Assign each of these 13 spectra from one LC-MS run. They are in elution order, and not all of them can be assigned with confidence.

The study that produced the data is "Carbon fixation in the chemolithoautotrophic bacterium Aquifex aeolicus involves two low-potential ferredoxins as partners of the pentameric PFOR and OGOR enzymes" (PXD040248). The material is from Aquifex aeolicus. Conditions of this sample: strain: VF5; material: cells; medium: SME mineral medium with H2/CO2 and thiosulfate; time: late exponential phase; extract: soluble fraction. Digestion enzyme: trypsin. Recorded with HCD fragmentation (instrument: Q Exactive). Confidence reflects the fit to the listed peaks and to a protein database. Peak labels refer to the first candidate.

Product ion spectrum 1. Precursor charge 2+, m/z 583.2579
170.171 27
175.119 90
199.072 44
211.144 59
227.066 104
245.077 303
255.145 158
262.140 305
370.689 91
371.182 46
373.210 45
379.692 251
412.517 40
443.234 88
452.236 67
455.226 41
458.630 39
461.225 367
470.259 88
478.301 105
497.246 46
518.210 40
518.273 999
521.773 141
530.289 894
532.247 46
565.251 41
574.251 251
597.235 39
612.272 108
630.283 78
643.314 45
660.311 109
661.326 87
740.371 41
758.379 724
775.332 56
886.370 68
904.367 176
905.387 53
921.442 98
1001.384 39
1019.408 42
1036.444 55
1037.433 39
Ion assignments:
227.066 b(2)-H2O
245.077 b(2)
262.140 y(2)
370.689 y(6)-H2O^2+
371.182 y(6)-NH3^2+
379.692 y(6)^2+
461.225 y(7)^2+
497.246 int(PQRD)
574.251 p-H2O^2+
612.272 int(PQRDD)
643.314 y(5)-H2O
661.326 y(5)
740.371 y(6)-H2O
758.379 y(6)
886.370 b(7)-H2O
904.367 b(7)
921.442 y(7)
1001.384 b(8)-H2O
1019.408 b(8)
Sequence: EDYPQRDDK
ID confidence: almost certain
PTMs: none | Mass error: -3.0 ppm | Explained intensity: 48% | Precursor neutral mass: 1164.501 Da | Residues the ladder does not order: E1-D2, Q5-D7

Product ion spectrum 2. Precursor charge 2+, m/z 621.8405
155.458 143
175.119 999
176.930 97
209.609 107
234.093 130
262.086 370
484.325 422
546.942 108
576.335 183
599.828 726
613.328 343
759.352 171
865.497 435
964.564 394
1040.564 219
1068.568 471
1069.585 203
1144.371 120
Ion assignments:
175.119 y(1)
234.093 a(2)
262.086 b(2)
484.325 y(4)
613.328 p-NH3^2+
759.352 b(6)
865.497 y(7)-NH3
964.564 y(8)-NH3
1040.564 a(9)
1068.568 b(9)
Sequence: TC[+57.0215]VNQRPIVR
ID confidence: about even
Alternatives: TC[+57.0215]VNQRPLVR, about even
Precursor neutral mass: 1241.666 Da

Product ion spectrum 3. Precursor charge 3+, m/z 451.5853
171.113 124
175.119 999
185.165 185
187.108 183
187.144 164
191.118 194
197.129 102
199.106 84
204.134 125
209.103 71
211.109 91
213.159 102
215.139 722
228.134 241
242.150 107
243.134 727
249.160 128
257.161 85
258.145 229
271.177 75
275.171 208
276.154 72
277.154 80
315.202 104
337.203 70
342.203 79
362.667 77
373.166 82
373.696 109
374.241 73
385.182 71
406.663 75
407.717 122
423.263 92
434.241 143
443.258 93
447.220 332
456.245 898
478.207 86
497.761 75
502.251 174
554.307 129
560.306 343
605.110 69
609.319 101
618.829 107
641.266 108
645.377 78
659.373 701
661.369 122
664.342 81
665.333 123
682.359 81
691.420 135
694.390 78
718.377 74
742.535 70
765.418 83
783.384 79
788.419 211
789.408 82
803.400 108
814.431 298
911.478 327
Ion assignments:
211.109 b(2)-NH3
228.134 b(2)
258.145 y(2)-H2O
276.154 y(2)
407.717 y(7)^2+
456.245 y(8)^2+
497.761 y(9)-H2O^2+
502.251 y(4)
554.307 y(10)-H2O^2+
618.829 y(11)-NH3^2+
814.431 y(7)
911.478 y(8)
Sequence: VQLTPPSKPEEK
ID confidence: highly likely
PTMs: none | Mass error: -0.5 ppm | Explained intensity: 24% | Precursor neutral mass: 1351.734 Da | Residues the ladder does not order: V1-Q2, L3-T4, P6-K8, P9-E10, E11-K12

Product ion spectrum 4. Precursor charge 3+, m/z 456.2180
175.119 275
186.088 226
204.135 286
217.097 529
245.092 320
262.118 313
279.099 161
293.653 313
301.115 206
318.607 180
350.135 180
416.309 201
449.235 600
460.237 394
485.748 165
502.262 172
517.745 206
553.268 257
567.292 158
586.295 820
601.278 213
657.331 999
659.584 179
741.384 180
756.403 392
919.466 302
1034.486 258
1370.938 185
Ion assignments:
186.088 int(NA)
204.135 y(2)
245.092 b(2)-NH3
262.118 b(2)
279.099 int(DY)
293.653 y(6)^2+
301.115 int(NAD)
350.135 int(ADY)
449.235 y(5)
460.237 y(9)^2+
517.745 y(10)^2+
553.268 y(11)^2+
586.295 y(6)
601.278 y(12)-H2O^2+
657.331 y(7)
756.403 y(8)
919.466 y(9)
1034.486 y(10)
Sequence: FNADYVAHGSTGK
ID confidence: almost certain
PTMs: none | Mass error: +0.6 ppm | Explained intensity: 74% | Precursor neutral mass: 1365.632 Da | Residues the ladder does not order: F1-N2, G9-T11, G12-K13

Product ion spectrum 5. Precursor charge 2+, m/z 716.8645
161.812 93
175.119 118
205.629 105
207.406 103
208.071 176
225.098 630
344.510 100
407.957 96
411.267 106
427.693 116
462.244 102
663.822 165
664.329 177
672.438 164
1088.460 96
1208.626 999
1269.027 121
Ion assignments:
175.119 y(1)
225.098 b(2)
664.329 y(13)-H2O^2+
1208.626 y(12)
Sequence: SHPSSLTGAYLSGR
ID confidence: about even
Precursor neutral mass: 1431.714 Da

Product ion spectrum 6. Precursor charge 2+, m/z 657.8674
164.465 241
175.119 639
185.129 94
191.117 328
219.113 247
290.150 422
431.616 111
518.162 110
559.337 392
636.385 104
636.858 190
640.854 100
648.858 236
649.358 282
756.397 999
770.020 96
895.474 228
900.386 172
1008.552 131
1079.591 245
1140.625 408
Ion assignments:
175.119 y(1)
185.129 int(AL)
191.117 a(2)
219.113 b(2)
290.150 b(3)
559.337 b(5)
648.858 p-H2O^2+
649.358 p-NH3^2+
756.397 y(6)
895.474 y(7)-NH3
1008.552 y(8)-NH3
1079.591 y(9)-NH3
1140.625 b(10)
Sequence: AFALRPQVQER
ID confidence: highly likely
PTMs: none | Mass error: -0.1 ppm | Explained intensity: 81% | Precursor neutral mass: 1313.720 Da | Residues the ladder does not order: A1-F2, L4-R5, P6-E10

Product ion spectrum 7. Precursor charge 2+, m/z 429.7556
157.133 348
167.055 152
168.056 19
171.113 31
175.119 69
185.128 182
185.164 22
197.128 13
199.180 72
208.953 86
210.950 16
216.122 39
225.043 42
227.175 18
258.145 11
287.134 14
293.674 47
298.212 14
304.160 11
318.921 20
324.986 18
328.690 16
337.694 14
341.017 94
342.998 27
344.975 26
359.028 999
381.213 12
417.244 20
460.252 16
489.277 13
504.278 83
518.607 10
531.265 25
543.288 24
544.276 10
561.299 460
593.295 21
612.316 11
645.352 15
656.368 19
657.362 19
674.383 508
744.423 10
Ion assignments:
157.133 a(2)
171.113 int(LG)
175.119 y(1)
185.128 b(2)
199.180 int(LL-CO)
227.175 int(LL)
258.145 int(LGS)
287.134 y(2)-NH3
298.212 b(3)
304.160 y(2)
328.690 y(6)-H2O^2+
337.694 y(6)^2+
417.244 y(3)
504.278 y(4)
543.288 y(5)-H2O
544.276 y(5)-NH3
561.299 y(5)
656.368 y(6)-H2O
657.362 y(6)-NH3
674.383 y(6)
Sequence: ALLGSIER
ID confidence: almost certain
PTMs: none | Mass error: -0.5 ppm | Explained intensity: 53% | Precursor neutral mass: 857.497 Da | Residues the ladder does not order: A1-L2

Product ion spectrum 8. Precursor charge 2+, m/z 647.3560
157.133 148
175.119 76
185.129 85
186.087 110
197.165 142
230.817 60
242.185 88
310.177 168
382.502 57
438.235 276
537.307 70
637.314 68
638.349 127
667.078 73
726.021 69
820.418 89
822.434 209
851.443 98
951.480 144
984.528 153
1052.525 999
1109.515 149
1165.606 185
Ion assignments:
242.185 b(2)
310.177 y(2)
438.235 y(4)
537.307 y(5)
638.349 p-H2O^2+
822.434 y(8)
951.480 y(9)
984.528 b(10)
1052.525 y(10)
1165.606 y(11)
Sequence: KITEGDLVGAYK
ID confidence: almost certain
PTMs: none | Mass error: -0.1 ppm | Explained intensity: 66% | Precursor neutral mass: 1292.697 Da | Residues the ladder does not order: G5-L7, G9-A10, Y11-K12

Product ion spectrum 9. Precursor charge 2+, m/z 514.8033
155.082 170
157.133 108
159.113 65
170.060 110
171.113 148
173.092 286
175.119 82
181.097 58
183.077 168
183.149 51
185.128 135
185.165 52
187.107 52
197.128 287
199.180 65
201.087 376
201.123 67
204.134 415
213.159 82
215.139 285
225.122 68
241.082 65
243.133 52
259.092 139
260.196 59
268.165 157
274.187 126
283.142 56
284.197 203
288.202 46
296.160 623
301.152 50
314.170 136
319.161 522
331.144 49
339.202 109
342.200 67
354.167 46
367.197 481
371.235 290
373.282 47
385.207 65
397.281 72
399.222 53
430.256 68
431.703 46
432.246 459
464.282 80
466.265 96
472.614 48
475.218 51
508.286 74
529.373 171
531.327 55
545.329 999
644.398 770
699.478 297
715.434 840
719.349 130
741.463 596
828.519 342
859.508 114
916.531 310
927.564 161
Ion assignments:
157.133 int(AL-CO)
173.092 a(2)
183.077 b(2)-H2O
185.128 int(AL)
185.165 int(VL-CO)
187.107 y(2)-NH3
201.087 b(2)
204.134 y(2)
213.159 int(VL)
284.197 int(LAV)
296.160 b(3)-H2O
301.152 y(3)-H2O
314.170 b(3)
319.161 y(3)
342.200 int(LID)
367.197 b(4)-H2O
385.207 b(4)
397.281 int(LAVL)
399.222 int(LIDG)
432.246 y(4)
466.265 b(5)-H2O
545.329 y(5)
644.398 y(6)
715.434 y(7)
828.519 y(8)
Sequence: EALAVLIDGK
ID confidence: almost certain
PTMs: none | Mass error: +0.7 ppm | Explained intensity: 60% | Precursor neutral mass: 1027.592 Da | Residues the ladder does not order: E1-A2, G9-K10
Probably co-isolated: LGC[+57.0215]GIGVILK, 2+, precursor 515.31. Ions: b(2) 171.113, y(2) 260.196, b(3) 331.144, y(3) 373.282, y(5) 529.373, y(7) 699.478, y(8) 859.508, y(9) 916.531

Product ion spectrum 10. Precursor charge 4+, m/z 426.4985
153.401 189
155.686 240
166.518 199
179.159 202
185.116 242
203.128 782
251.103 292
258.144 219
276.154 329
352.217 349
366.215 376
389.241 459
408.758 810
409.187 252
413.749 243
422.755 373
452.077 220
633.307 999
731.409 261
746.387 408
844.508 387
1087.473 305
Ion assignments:
251.103 int(YS)
258.144 y(2)-H2O
276.154 y(2)
366.215 b(6)^2+
389.241 y(3)
413.749 b(7)-H2O^2+
422.755 b(7)^2+
633.307 y(5)
731.409 b(6)
746.387 y(6)
844.508 b(7)
Sequence: RKPYSVILLDEIEK
ID confidence: highly likely
PTMs: none | Mass error: -1.0 ppm | Explained intensity: 53% | Precursor neutral mass: 1701.965 Da | Residues the ladder does not order: R1-V6, D10-E11, E13-K14

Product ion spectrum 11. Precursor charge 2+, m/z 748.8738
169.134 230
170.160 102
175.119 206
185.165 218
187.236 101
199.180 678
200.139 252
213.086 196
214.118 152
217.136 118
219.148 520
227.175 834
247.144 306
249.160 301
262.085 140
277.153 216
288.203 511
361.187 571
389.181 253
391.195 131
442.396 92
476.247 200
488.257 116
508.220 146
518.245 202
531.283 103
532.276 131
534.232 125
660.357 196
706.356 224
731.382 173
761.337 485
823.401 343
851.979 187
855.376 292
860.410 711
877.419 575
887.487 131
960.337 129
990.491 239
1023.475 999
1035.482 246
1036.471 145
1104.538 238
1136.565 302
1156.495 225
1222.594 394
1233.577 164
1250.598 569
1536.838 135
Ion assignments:
175.119 y(1)
219.148 a(2)
247.144 b(2)
361.187 b(3)
391.195 int(NLY)
860.410 y(7)
1023.475 y(8)
1136.565 y(9)
1233.577 y(10)-NH3
1250.598 y(10)
Sequence: FVNLYLNDEDVR
ID confidence: highly likely
PTMs: none | Mass error: +1.6 ppm | Explained intensity: 31% | Precursor neutral mass: 1495.733 Da | Residues the ladder does not order: F1-V2, L6-V11

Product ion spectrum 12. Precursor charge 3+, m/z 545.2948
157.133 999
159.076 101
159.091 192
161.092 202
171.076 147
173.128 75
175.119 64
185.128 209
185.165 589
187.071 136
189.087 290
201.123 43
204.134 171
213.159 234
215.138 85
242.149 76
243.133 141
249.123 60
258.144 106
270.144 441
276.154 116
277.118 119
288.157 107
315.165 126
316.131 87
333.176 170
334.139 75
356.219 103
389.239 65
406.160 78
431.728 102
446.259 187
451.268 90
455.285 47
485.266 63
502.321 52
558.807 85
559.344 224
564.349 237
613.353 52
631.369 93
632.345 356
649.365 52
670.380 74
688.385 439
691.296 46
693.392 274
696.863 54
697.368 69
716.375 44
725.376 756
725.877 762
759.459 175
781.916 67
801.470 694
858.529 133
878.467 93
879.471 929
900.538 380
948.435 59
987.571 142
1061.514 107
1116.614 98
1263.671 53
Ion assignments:
157.133 a(2)
185.128 b(2)
242.149 b(3)
258.144 y(2)-H2O
276.154 y(2)
316.131 int(GEF-H2O)
334.139 int(GEF)
356.219 int(EIL)
389.239 y(3)
406.160 int(EFE)
502.321 y(4)
558.807 y(9)^2+
613.353 y(5)-H2O
631.369 y(5)
632.345 y(10)^2+
696.863 y(11)^2+
697.368 y(11)^2+ 13C
716.375 y(12)-H2O^2+
725.376 y(12)^2+
725.877 y(12)^2+ 13C
759.459 y(6)
781.916 y(13)^2+
858.529 y(7)
987.571 y(8)
1116.614 y(9)
1263.671 y(10)
Sequence: ALGEFEEVKEILEK
ID confidence: almost certain
PTMs: none | Mass error: +0.9 ppm | Explained intensity: 39% | Precursor neutral mass: 1632.863 Da | Residues the ladder does not order: E13-K14

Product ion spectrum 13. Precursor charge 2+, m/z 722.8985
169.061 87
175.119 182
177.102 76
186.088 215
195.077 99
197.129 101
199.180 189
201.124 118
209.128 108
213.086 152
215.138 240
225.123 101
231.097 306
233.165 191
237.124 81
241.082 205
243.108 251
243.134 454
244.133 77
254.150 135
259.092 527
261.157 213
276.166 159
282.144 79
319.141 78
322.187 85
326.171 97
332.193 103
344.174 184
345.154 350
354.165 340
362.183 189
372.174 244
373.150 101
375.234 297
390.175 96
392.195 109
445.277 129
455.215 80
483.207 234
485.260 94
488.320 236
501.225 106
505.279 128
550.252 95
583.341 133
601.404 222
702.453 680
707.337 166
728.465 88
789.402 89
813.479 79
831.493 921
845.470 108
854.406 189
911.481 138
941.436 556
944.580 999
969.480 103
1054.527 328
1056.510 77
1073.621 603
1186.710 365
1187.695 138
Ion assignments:
175.119 y(1)
197.129 int(TL-H2O)
201.124 int(VT)
215.138 int(TL)
225.123 int(EL-H2O)
231.097 a(2)
241.082 b(2)-H2O
243.134 int(EL)
259.092 b(2)
276.166 y(2)
354.165 b(3)-H2O
372.174 b(3)
375.234 y(3)
483.207 b(4)-H2O
485.260 int(ELEL)
488.320 y(4)
501.225 b(4)
601.404 y(5)
702.453 y(6)
813.479 y(7)-H2O
831.493 y(7)
944.580 y(8)
1073.621 y(9)
1186.710 y(10)
Sequence: EELELETLIVTR
ID confidence: almost certain
PTMs: none | Mass error: +0.3 ppm | Explained intensity: 57% | Precursor neutral mass: 1443.782 Da | Residues the ladder does not order: none